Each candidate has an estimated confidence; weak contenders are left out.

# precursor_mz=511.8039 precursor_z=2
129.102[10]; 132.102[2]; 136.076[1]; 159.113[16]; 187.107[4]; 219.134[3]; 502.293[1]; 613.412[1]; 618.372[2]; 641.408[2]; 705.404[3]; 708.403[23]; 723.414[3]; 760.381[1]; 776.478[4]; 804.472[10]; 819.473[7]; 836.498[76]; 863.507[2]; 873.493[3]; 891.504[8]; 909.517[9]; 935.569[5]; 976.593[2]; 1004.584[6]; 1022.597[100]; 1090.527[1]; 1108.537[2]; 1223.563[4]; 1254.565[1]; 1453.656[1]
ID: SVKGRIYSI
Match probability: 99%
PTMs: none; Precursor error: +1.2 ppm; Bonds covered: 6 of 8; Organism: Homo sapiens; Precursor neutral mass: 1021.593 Da
Peak annotations: 1022.597 is precursor, 836.498 is y7, 708.403 is y6, 159.113 is a2, 804.472 is b7, 891.504 is b8, 819.473 is y7-NH3, 935.569 is y8, 187.107 is b2, 776.478 is a7, 219.134 is y2, 873.493 is b8-H2O, 863.507 is a8, 641.408 is b6, 132.102 is y1, 136.076 is imm(Y), 613.412 is a6

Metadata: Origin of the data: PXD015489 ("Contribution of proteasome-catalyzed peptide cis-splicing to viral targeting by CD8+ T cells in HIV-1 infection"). The sample derives from Homo sapiens. Cells lysed, HLA-I complexes immunoprecipitated with W6/32, peptides acid-eluted, RP-HPLC fractionated (odd/even pools without beta2-microglobulin), label-free LC-MS/MS on Orbitrap Fusion Lumos with de novo sequencing. Experimental condition: strain: C8166; material: T cell line cells; treatment: uninfected; extract: HLA class I-bound peptides (W6/32 immunoprecipitation). These are peptides measured without any protease digest. The experiment used Orbitrap Fusion Lumos as its mass spectrometer.